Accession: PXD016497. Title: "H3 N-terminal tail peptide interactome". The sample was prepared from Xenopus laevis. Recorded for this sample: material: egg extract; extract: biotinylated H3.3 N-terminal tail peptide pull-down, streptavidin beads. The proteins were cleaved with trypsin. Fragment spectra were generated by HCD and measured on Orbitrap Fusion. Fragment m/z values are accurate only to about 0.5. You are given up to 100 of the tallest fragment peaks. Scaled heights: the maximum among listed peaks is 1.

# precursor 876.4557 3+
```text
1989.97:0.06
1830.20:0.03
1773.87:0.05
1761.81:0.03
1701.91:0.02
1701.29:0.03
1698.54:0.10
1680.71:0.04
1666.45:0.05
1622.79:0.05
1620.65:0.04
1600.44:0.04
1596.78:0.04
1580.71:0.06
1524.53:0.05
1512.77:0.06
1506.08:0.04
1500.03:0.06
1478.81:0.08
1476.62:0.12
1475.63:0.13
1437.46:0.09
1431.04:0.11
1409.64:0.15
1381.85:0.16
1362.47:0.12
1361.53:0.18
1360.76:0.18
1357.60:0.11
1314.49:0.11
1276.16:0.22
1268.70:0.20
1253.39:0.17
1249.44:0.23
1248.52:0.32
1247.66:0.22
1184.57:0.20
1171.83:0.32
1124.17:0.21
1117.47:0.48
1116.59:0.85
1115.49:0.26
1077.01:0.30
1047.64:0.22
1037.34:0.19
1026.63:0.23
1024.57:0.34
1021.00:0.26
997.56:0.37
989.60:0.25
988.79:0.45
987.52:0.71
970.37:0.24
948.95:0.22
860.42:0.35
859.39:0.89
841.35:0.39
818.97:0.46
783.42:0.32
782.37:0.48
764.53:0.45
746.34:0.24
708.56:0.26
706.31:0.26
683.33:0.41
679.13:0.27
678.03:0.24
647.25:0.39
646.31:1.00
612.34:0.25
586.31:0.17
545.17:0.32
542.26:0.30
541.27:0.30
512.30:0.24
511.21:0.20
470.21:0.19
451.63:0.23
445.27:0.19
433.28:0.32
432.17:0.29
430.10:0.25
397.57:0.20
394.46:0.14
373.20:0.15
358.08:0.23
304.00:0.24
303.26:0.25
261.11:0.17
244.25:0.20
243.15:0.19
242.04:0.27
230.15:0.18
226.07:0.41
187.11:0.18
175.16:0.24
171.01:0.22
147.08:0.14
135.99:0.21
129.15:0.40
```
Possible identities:
* AAVKELAVQNQDLMEQNVTLQER (0.99)
Modified residues: none
Elemental formula: C110H187N33O39S
Monoisotopic mass: 2626.3385 Da
Error: +2.6 ppm
Bonds covered: 17 of 22
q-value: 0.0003
Order not shown by the fragments: A1-V3, K4-L6, Q9-N10
Marked peaks: 175.16 is y1, 304.00 is y2, 432.17 is y3, 545.17 is y4, 646.31 is y5, 373.20 is y6^2, 859.39 is y7, 430.10 is y7^2, 987.52 is y8, 1116.59 is y9, 1247.66 is y10, 1360.76 is y11, 1475.63 is y12, 242.04 is b3, 612.34 is b6, 683.33 is b7, 782.37 is b8, 1024.57 is b10, 970.37 is y8-NH3, 1184.57 is y20-H2O^2, 1622.79 is b15-H2O, 647.25 is y5 13C, 860.42 is y7 13C, 1117.47 is y9 13C, 1476.62 is y12 13C